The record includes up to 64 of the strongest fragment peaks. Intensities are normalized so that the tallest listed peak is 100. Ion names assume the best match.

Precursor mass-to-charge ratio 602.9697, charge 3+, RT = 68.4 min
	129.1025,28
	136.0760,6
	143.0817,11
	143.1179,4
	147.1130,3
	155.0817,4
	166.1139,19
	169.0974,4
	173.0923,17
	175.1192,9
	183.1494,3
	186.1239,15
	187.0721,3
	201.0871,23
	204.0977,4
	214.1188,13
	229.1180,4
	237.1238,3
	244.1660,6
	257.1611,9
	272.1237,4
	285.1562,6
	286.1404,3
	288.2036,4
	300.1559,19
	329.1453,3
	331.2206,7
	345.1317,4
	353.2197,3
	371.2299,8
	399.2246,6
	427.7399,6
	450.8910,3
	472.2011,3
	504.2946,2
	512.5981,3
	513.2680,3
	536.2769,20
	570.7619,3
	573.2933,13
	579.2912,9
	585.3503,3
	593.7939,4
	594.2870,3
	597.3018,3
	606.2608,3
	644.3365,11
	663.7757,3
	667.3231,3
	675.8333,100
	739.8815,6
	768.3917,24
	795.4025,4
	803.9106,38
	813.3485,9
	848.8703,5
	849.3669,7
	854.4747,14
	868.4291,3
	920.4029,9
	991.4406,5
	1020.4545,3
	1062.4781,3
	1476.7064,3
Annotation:
| m/z | ion |
|---|---|
| 675.8333 | y11^2+ |
| 803.9106 | y14^2+ |
| 768.3917 | y13^2+ |
| 201.0871 | b2 |
| 536.2769 | y14^3+ |
| 166.1139 | y2^2+ |
| 173.0923 | a2 |
| 186.1239 | internal-GK |
| 175.1192 | y1 |
| 579.2912 | y15^3+ |
| 257.1611 | internal-AGK |
| 331.2206 | y2 |
| 136.0760 | imm Y |
| 739.8815 | y12^2+ |
| 795.4025 | y14-NH3^2+ |
| 272.1237 | b3 |
| 667.3231 | y11-NH3^2+ |
| 570.7619 | y9^2+ |
| 512.5981 | y13^3+ |
| 868.4291 | y15^2+ |
| 329.1453 | b4 |
Possible identities:
- AEAGKPLQVYSGC(+57.02)DRR | 99%
PTMs: carbamidomethylation on C13
Formula: C75H123N25O25S
Calculated monoisotopic mass: 1805.8843 Da
Explained intensity: 55%
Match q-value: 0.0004
Neutral mass: 1805.887 Da

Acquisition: The protease used was trypsin. Mass spectrometer Q Exactive, fragmentation HCD.